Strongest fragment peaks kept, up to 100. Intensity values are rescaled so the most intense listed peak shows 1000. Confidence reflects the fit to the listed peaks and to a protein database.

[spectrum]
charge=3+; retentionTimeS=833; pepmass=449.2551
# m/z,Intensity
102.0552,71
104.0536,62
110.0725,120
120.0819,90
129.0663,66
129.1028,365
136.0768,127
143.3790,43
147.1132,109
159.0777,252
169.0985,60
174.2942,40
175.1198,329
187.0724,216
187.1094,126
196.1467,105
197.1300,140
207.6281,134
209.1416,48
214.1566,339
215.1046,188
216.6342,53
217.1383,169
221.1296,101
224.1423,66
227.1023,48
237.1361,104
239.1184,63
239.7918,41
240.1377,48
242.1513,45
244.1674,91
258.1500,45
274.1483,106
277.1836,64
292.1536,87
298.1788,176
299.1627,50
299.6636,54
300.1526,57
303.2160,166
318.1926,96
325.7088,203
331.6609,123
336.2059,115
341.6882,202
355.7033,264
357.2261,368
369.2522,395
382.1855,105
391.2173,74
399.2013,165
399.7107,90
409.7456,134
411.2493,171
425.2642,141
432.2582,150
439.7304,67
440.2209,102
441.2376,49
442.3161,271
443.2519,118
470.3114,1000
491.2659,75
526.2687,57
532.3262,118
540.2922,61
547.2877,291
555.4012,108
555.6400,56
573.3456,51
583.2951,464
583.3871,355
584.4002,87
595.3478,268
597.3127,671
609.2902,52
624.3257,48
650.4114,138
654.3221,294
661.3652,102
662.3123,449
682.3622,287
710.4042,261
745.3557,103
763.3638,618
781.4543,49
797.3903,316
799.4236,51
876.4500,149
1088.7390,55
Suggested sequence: RSLILTDDEKR, probability 0.99
Modified residues: none | Molecular formula: C56H100N18O20 | Cleavages seen: 8 of 10 | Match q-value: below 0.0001
Peak identities:
  102.0552 E immonium
  175.1198 y1
  207.6281 y3-H2O^2+
  216.6342 y3^2+
  274.1483 y4^2+
  303.2160 y2
  331.6609 y5^2+
  357.2261 b3
  382.1855 y6^2+
  432.2582 y3
  442.3161 a4
  443.2519 precursor-H2O^3+
  470.3114 b4
  547.2877 y4
  662.3123 y5
  745.3557 y6-H2O
  763.3638 y6
  781.4543 b7-H2O
  876.4500 y7

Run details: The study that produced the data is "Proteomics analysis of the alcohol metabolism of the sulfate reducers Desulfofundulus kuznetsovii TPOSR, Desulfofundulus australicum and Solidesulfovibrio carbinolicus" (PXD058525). Sample conditions: material: cells; genotype: wild type; treatment: electron donor: methanol; dose: 20 mM; medium: sulfate basal medium with cobalt and vitamin B12; time: mid-exponential phase. Peptides were produced with trypsin as the protease. The spectra come from Orbitrap Exploris 480, and fragmentation was by HCD.